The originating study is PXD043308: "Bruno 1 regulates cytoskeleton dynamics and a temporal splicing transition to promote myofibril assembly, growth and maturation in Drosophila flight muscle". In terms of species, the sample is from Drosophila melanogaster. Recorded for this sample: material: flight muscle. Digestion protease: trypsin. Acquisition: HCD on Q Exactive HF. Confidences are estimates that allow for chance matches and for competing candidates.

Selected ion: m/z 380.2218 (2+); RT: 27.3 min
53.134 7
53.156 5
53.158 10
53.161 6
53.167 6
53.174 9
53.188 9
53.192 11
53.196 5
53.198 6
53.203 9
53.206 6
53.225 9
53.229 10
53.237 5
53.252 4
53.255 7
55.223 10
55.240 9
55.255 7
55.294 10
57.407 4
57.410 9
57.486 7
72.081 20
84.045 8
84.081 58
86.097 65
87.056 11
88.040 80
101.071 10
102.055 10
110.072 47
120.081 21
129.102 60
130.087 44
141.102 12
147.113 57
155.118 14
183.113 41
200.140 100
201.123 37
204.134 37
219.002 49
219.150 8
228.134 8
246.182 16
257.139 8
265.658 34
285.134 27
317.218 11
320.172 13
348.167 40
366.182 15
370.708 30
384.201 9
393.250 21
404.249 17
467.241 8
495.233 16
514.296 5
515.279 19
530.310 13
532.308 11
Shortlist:
1. NIQSIGK [0.95]
Mods: none; Chemical formula: C32H58N10O11; Precursor error: +0.5 ppm; Explained intensity: 40%; Protein match: Mitochondrial-processing peptidase subunit beta (UQCR-C1, Q9VFF0); Species: Drosophila melanogaster; Precursor neutral mass: 758.429 Da
Fragment assignments: y1 147.113, y2 204.134, y3 317.218, y4 404.249, y5 532.308, b2 228.134, y1-H2O 129.102, y1-NH3 130.087, y5-H2O 514.296, y5-NH3 515.279, a1 87.056, a2 200.140, Imm-Q-NH3 84.045, Imm-K-NH3 84.081, Imm-L/I 86.097, Imm-Q 101.071